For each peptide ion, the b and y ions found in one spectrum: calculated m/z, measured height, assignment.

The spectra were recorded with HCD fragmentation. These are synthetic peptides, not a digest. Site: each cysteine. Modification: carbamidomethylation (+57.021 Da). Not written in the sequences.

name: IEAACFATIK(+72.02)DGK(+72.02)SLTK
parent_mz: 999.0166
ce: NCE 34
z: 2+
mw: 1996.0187
mz_array: [147.113, 243.134, 248.160, 314.171, 361.245, 385.208, 448.277, 567.324, 648.393, 705.414, 820.441, 1020.557, 1133.641, 1177.592, 1234.689, 1305.726, 1452.794]
intensity_array: [268, 912, 252, 840, 140, 179, 416, 794, 67, 653, 602, 1000, 401, 60, 672, 681, 366]
label: ["y1", "b2", "y2", "b3", "y3", "b4", "y4", "y9++", "y5", "y6", "y7", "y8", "y9", "b10", "y10", "y11", "y12"]

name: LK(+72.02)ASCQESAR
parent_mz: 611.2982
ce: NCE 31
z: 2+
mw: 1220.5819
mz_array: [175.119, 246.156, 314.207, 333.188, 385.245, 462.231, 488.724, 590.289, 837.352]
intensity_array: [605, 82, 1000, 253, 390, 315, 78, 150, 74]
label: ["y1", "y2", "b2", "y3", "b3", "y4", "b8++", "y5", "y7"]

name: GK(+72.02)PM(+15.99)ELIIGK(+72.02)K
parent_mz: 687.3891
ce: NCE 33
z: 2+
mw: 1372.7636
mz_array: [147.113, 258.145, 347.229, 355.198, 404.250, 510.294, 517.334, 558.820, 630.419, 631.276, 658.878, 743.503, 744.360, 857.444, 872.545, 970.528, 1019.581, 1027.549, 1116.633]
intensity_array: [99, 309, 68, 21, 232, 27, 199, 1000, 116, 7, 7, 116, 26, 35, 231, 43, 121, 11, 560]
label: ["y1", "b2", "y2", "b3", "y3", "y8++", "y4", "y9++", "y5", "b5", "y10++", "y6", "b6", "b7", "y7", "b8", "y8", "b9", "y9"]

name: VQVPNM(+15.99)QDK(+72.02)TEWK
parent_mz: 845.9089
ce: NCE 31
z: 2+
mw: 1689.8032
mz_array: [147.113, 228.134, 327.203, 333.192, 424.255, 462.235, 563.282, 577.263, 634.285, 682.811, 685.334, 732.345, 763.398, 772.856, 878.425, 928.419, 1006.484, 1153.519, 1267.562, 1364.615, 1463.683]
intensity_array: [100, 1000, 149, 114, 6, 20, 46, 2, 26, 318, 8, 85, 53, 4, 59, 5, 56, 10, 15, 249, 30]
label: ["y1", "b2", "b3", "y2", "b4", "y3", "y4", "y8++", "y9++", "y10++", "b6", "y11++", "y5", "b12++", "y6", "b8", "y7", "y8", "y9", "y10", "y11"]

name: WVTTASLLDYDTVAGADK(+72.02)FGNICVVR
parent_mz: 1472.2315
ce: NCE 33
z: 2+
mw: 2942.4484
mz_array: [175.119, 274.187, 286.155, 373.256, 387.203, 559.287, 759.404, 817.435, 872.488, 987.515, 1379.192, 1407.705]
intensity_array: [1000, 333, 627, 268, 404, 164, 161, 286, 165, 147, 459, 459]
label: ["y1", "y2", "b2", "y3", "b3", "b5", "b7", "y7", "b8", "b9", "y25++", "y12"]

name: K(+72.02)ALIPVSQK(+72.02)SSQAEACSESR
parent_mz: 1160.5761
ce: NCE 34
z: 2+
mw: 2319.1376
mz_array: [175.119, 262.151, 272.160, 385.245]
intensity_array: [56, 62, 496, 1000]
label: ["y1", "y2", "b2", "b3"]